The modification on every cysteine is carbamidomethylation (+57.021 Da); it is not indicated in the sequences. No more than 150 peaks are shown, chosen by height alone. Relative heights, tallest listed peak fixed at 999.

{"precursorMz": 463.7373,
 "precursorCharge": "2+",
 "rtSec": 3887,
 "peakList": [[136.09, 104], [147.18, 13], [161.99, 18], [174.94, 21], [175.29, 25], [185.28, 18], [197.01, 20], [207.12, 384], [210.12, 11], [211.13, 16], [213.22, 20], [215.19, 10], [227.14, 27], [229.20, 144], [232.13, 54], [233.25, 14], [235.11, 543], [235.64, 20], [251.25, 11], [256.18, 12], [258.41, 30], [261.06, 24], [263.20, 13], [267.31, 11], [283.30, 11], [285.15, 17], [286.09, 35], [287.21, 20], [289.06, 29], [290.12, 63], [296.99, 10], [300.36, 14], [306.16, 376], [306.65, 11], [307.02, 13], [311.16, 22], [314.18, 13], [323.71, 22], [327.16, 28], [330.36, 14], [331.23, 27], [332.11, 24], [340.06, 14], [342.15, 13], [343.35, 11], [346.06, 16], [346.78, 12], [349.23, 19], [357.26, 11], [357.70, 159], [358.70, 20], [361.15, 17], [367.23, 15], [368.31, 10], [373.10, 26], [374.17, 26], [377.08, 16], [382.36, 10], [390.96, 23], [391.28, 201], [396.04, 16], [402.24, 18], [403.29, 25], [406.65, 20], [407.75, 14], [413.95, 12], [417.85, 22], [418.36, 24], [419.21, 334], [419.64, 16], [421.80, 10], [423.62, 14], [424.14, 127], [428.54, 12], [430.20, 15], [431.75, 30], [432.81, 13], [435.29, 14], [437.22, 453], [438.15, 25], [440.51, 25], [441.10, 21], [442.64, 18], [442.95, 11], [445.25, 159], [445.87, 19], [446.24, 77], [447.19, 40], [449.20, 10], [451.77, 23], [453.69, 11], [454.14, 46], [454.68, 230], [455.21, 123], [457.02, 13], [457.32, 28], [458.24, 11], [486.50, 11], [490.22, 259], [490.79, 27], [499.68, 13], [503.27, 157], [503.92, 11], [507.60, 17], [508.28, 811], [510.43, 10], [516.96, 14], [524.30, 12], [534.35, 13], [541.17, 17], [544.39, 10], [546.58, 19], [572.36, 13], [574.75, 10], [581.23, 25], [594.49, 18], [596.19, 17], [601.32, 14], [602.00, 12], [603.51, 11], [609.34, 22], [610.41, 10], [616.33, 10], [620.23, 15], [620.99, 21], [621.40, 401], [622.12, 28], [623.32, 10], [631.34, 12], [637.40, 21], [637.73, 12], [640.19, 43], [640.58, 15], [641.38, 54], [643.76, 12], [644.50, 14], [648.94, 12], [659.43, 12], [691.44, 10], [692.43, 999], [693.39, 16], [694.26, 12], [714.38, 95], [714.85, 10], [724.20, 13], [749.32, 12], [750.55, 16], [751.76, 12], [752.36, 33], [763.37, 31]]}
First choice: YAALAFDR
Estimated confidence: high, 99%
Could also be: nothing close
Calculated mass: 925.4658 Da
Precursor error: -6.2 ppm
Cleavages seen: 7 of 7
From protein: Beta-glucosidase (AB1Y20_022941, A0AB34JE33)
Residues: 388-395
Marked peaks:
290.12 → y2
437.22 → y3
508.28 → y4
621.40 → y5
692.43 → y6
763.37 → y7
235.11 → b2
306.16 → b3
419.21 → b4
490.22 → b5
637.40 → b6
752.36 → b7
207.12 → a2
391.28 → a4
609.34 → a6
454.68 → precursor-H2O++
438.15 → y3 isotope
693.39 → y6 isotope

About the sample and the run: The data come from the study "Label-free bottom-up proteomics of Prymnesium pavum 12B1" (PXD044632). Sample species: Prymnesium parvum. Sample details: strain: 12B1; material: lyophilized cell pellet; extract: tryptic peptides (urea/SDS lysate). Proteins were proteolysed with trypsin. Instrument: Orbitrap Fusion, CID. MS2 resolution: low (0.5 m/z tolerance).